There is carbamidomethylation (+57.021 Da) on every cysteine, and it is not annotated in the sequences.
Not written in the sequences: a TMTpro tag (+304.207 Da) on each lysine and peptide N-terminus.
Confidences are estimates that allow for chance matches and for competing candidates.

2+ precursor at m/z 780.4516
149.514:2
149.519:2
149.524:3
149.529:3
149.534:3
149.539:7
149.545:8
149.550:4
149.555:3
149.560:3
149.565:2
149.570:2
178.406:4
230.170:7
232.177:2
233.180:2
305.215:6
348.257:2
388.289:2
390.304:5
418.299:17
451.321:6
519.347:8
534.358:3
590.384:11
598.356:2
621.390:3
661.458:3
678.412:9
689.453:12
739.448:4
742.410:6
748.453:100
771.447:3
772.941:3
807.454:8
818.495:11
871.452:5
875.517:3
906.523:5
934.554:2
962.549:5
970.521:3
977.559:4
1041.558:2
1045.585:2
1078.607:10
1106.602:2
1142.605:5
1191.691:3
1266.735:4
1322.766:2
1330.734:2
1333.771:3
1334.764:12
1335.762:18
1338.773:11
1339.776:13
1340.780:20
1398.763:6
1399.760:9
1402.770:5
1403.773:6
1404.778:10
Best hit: LTAVEGSM(+15.99)K
Probability: 0.99
Chemical formula: C55[13C]14H120N12[15N]4O21S | Monoisotopic mass: 1558.8886 Da | Error: +0.0 ppm | Share of listed intensity explained: 58% | Bond coverage: 8 of 8 | Protein: Enhancer of mRNA-decapping protein 4 (EDC4, Q6P2E9) | Observed mass: 1558.889 Da | Order taken from the database: none
Peak annotations: 451.321 -> y1, 598.356 -> y2, 742.410 -> y4, 871.452 -> y5, 970.521 -> y6, 1041.558 -> y7, 1142.605 -> y8, 418.299 -> b1, 519.347 -> b2, 590.384 -> b3, 689.453 -> b4, 818.495 -> b5, 875.517 -> b6, 962.549 -> b7, 534.358 -> y2-CH4SO, 621.390 -> y3-CH4SO, 678.412 -> y4-CH4SO, 807.454 -> y5-CH4SO, 906.523 -> y6-CH4SO, 977.559 -> y7-CH4SO, 1078.607 -> y8-CH4SO, 1045.585 -> b8-CH4SO, 390.304 -> a1, 661.458 -> a4, 934.554 -> a7, 748.453 -> prec-CH4SO^2, 771.447 -> prec-H2O^2, 305.215 -> cleaved tag

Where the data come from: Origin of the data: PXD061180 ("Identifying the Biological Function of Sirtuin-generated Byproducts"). Sample species: Homo sapiens. Sample conditions: strain: HCT116; material: cell lysate; extract: soluble fraction after 48-58 °C heat gradient; multiplexed treatments: water control, O-acetyl-ADP-ribose, ADP-ribose, nicotinamide, NAD, AMP (1 mM each). Protein cleavage by trypsin. Acquisition details: instrument Orbitrap Fusion Lumos, fragmentation HCD.